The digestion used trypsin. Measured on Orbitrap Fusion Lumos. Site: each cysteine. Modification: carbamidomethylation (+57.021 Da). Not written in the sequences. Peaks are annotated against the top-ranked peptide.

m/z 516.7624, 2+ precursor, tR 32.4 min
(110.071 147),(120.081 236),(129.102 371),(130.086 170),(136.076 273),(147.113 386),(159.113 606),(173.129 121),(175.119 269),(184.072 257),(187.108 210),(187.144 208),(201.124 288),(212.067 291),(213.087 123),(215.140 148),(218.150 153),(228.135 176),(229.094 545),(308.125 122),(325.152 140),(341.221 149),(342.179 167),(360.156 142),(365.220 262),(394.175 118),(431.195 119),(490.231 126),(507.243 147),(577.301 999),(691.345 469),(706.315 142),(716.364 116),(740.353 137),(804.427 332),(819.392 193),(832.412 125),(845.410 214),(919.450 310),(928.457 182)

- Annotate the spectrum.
  y5: 577.301
b2: 229.094
y6: 691.345
y1: 147.113
y1-H2O: 129.102
y7: 804.427
b2-NH3: 212.067
y2-NH3: 201.124
y3: 365.220
imm(F): 120.081
int. NL: 228.135
y1-NH3: 130.086
b3: 342.179
y2: 218.150
int. PDF: 360.156
b3-NH3: 325.152
int. PD: 213.087
int. PDFA: 431.195

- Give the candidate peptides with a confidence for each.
  NNLNPDFAK (very high, 99%)

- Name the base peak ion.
  The peak at m/z 577.301 is the ion y5, which here means the last 5 residues (PDFAK), charge 1+.

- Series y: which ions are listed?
  y1, y2, y3, y5, y6 and y7.